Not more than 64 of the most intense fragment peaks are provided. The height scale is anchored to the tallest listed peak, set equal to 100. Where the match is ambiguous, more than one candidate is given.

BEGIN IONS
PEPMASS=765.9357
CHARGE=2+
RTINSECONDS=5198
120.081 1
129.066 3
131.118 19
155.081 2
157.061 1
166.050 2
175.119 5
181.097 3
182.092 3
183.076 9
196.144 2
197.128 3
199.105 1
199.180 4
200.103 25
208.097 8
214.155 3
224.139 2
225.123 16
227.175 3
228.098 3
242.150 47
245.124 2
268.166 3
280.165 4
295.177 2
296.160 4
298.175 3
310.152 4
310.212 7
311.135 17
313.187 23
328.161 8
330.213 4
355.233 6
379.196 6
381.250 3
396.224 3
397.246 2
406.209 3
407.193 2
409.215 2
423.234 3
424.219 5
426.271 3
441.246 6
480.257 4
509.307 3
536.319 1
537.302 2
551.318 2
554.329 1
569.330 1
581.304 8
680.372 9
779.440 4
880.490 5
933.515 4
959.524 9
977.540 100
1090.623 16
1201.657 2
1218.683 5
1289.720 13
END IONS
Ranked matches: {"LQAQLPTVVTAFSR": 0.99}
Formula: C69H115N19O20
Calculated mass: 1529.8566 Da
Precursor error: +0.2 ppm
Matched intensity: 72%
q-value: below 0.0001
Source protein: Citrate synthase (citZ, A0A0B6AR16)
Location: 123-136
Taxon: Priestia megaterium
Observed mass: 1529.857 Da
Residues whose order the peaks leave open: L1-Q2, F12-S13
Annotated peaks: 175.119 is y1 +R; 409.215 is y3 +FS; 480.257 is y4 +A; 581.304 is y5 +T; 680.372 is y6 +V; 779.440 is y7 +V; 880.490 is y8 +T; 977.540 is y9 +P; 1090.623 is y10 +L; 1218.683 is y11 +Q; 1289.720 is y12 +A; 242.150 is b2 +LQ; 313.187 is b3 +A; 441.246 is b4 +Q; 554.329 is b5 +L; 245.124 is y2-NH3; 959.524 is y9-H2O; 1201.657 is y11-NH3; 224.139 is b2-H2O; 225.123 is b2-NH3; 295.177 is b3-H2O; 296.160 is b3-NH3; 423.234 is b4-H2O; 424.219 is b4-NH3; 536.319 is b5-H2O; 537.302 is b5-NH3; 214.155 is a2; 200.103 is internal QA; 280.165 is internal PTV-H2O; 298.175 is internal PTV; 328.161 is internal QAQ; 397.246 is internal PTVV; 407.193 is internal TAFS; 569.330 is internal PTVVTA; 120.081 is imm. F

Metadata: The sample analysed here came from Priestia megaterium NBRC 15308 = ATCC 14581. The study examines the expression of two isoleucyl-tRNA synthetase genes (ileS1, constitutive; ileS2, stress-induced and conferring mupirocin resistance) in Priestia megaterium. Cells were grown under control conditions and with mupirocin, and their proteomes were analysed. Sample conditions: strain: NBRC 15308 (ATCC 14581). The peptides result from digestion with trypsin. Spectra were acquired on Q Exactive.